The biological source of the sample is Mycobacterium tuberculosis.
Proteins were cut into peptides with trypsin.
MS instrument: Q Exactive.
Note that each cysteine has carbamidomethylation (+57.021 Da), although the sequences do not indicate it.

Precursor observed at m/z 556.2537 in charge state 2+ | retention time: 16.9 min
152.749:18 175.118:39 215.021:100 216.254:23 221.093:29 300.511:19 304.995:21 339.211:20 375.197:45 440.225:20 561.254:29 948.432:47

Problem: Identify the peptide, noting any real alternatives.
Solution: YGGSSVADAER
Confidence: 0.99
Other possibilities: -

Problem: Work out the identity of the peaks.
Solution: 175.118 y1 | 221.093 b2 | 375.197 y3 | 561.254 y5 | 948.432 y10

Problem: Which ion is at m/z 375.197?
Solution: Peak m/z 375.197 -> y3: the last 3 residues (AER), charge 1+.

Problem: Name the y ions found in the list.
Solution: y1, y3, y5 and y10.

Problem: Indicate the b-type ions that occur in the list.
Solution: b2.

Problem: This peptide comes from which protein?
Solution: Aspartokinase (ask, P9WPX3), residues 8 to 18.